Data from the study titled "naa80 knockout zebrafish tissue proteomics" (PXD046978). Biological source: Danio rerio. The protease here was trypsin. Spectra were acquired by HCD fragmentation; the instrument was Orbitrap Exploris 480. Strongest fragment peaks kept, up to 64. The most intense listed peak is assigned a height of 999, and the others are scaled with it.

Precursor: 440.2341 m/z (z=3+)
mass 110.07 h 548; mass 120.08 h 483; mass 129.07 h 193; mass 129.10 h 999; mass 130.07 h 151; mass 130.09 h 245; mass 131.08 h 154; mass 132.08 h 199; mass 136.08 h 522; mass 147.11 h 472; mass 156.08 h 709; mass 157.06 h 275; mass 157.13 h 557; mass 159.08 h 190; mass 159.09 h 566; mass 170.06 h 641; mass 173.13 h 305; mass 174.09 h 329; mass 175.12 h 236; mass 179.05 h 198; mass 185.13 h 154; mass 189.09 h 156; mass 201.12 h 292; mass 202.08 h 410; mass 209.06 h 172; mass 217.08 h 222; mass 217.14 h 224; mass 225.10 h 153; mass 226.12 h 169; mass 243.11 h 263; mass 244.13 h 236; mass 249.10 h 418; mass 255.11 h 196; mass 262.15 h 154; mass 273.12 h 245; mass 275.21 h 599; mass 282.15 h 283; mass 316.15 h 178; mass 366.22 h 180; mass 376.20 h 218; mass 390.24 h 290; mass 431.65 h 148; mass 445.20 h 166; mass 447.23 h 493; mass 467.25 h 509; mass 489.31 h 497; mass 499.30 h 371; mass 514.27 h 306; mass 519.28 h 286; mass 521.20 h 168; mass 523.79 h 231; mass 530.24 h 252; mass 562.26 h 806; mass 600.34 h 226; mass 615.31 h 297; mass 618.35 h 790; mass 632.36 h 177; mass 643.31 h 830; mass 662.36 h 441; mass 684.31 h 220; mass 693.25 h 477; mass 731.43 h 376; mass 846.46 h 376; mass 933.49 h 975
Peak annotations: 147.11 -> y1 +K, 275.21 -> y2 +K, 390.24 -> y3 +D, 489.31 -> y4 +V, 618.35 -> y5 +E, 731.43 -> y6 +I, 366.22 -> y6++, 846.46 -> y7 +D, 933.49 -> y8 +S, 467.25 -> y8++, 523.79 -> y9++ +I, 202.08 -> b2 +NS, 273.12 -> b3 +A, 129.10 -> y1-H2O, 130.09 -> y1-NH3, 600.34 -> y5-H2O, 255.11 -> b3-H2O, 684.31 -> b7-NH3, 174.09 -> a2, 316.15 -> int. ISD, 445.20 -> int. SDIE
Possible identities:
- NSAISDIEVDKK (prob. 99%)
PTMs: none | Formula: C55H95N15O22 | Monoisotopic mass: 1317.6776 Da | Precursor error: +2.2 ppm | Matched intensity: 38% | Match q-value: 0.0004 | Protein match: Valine--tRNA ligase (vars1, F1Q740) | Location: 487-498 | Organism: Danio rerio | Neutral mass: 1317.680 Da | Order taken from the database: N1-S2